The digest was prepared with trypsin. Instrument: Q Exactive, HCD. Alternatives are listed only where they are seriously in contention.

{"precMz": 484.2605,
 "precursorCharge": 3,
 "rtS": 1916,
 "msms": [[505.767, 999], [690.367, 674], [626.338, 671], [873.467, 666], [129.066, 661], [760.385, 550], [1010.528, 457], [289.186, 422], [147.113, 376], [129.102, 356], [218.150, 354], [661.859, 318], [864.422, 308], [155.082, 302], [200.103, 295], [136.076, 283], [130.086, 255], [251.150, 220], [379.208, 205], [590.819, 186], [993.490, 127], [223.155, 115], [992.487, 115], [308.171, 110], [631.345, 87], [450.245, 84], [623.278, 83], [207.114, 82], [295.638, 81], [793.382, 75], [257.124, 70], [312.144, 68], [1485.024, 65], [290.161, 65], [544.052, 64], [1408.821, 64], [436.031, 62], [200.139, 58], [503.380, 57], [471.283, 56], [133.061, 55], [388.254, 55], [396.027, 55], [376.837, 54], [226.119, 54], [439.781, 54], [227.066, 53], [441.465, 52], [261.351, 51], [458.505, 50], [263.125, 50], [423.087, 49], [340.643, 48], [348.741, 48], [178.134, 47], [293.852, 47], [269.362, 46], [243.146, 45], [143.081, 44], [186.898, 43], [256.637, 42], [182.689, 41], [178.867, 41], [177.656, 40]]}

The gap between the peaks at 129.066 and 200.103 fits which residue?
The gap is 71.037, which matches alanine (A), residue mass 71.037.

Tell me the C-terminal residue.
Lysine, i.e. K.

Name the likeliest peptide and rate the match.
1. AGAAGIHIEDQVAAK: confident, 99%

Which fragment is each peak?
b2 at 129.066 | y1-H2O at 129.102 | y1-NH3 at 130.086 | internal-AA at 143.081 | y1 at 147.113 | b3 at 200.103 | y2-H2O at 200.139 | y2 at 218.150 | internal-IH-CO at 223.155 | internal-IH at 251.150 | internal-GAAG at 257.124 | y3 at 289.186 | internal-GIH at 308.171 | internal-AGIH at 379.208 | y4 at 388.254 | y9 2+ at 505.767 | y11 2+ at 590.819 | y12 2+ at 626.338 | y6 at 631.345 | y13 2+ at 661.859 | y14 2+ at 690.367 | y7 at 760.385 | y8 at 873.467 | y9 at 1010.528

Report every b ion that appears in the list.
b2 and b3.

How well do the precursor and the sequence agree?
With a calculated m/z of 484.2598, the error comes to +1.4 ppm.